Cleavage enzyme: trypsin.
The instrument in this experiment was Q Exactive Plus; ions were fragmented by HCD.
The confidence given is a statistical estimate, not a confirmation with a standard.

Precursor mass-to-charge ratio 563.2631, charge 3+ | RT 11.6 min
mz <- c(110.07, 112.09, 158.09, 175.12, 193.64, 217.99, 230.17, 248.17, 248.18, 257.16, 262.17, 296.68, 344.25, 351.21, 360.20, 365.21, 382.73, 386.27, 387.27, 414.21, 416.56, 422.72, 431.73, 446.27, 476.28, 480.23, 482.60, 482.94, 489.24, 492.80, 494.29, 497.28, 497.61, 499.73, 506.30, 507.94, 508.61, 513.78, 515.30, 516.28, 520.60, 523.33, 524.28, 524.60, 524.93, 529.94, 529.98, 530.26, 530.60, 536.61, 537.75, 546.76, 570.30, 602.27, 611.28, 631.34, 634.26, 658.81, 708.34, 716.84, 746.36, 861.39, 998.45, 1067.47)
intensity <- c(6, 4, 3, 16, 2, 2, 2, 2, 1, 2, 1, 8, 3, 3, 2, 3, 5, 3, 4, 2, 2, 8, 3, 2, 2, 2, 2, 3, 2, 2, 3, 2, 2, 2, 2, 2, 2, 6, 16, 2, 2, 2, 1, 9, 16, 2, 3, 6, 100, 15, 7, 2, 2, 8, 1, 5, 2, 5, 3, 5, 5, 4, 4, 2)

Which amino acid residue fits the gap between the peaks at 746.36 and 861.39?
gap=115.03; residue=aspartate (D); residue mass=115.03

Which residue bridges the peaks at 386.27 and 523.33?
The gap equals 137.06 and corresponds to histidine (H), which has a residue mass of 137.06.

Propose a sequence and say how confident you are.
[TMT6plex]-RHS[Phospho]HDDDELVR - near certain, 99%

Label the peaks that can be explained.
110.07 is imm. H | 112.09 is imm. R-NH3 | 158.09 is y1-NH3 | 175.12 is y1 | 193.64 is b1++ | 230.17 is tag ion | 257.16 is y2-NH3 | 262.17 is b2++ | 296.68 is b3-H3PO4++ | 365.21 is b4-H3PO4++ | 386.27 is b1 | 387.27 is y3 | 422.72 is b5-H3PO4++ | 480.23 is b6-H3PO4++ | 499.73 is y8++ | 506.30 is b2-NH3 | 523.33 is b2 | 530.60 is precursor-H3PO4+++ | 537.75 is b7-H3PO4++ | 602.27 is b8-H3PO4++ | 631.34 is y5 | 658.81 is b9-H3PO4++ | 708.34 is b10-H3PO4++ | 746.36 is y6 | 861.39 is y7 | 998.45 is y8 | 1067.47 is y9-H3PO4

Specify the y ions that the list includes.
y1, y3, y5, y6, y7 and y8.